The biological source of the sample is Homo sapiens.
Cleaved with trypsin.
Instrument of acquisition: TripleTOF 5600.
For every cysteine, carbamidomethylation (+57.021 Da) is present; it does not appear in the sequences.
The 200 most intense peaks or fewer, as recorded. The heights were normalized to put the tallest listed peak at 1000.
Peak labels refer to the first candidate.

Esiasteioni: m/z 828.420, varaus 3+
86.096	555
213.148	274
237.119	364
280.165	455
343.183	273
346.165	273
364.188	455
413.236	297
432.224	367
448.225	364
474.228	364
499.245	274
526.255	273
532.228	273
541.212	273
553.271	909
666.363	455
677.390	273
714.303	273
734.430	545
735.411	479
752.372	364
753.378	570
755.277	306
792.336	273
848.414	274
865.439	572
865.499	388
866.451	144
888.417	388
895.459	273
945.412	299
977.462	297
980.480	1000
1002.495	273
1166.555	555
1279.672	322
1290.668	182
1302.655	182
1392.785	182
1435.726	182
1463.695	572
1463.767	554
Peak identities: y5 = 677.390, y6 = 734.430, y8 = 980.480, y9 = 1166.555, y10 = 1279.672, b3 = 364.188, a2 = 237.119, internal-GLEL = 413.236, imm(L/I) = 86.096
Assignment: TYVLQNSTLPSIWDMGLELFR (highly likely)
PTMs: none | Elemental formula: C114H175N27O33S | Calculated mass: 2482.2566 Da | Explained intensity: 27% | Bonds covered: 6 of 20 | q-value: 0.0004 | Residues the ladder does not order: T1-V3, L4-S11, D14-M15, L17-R21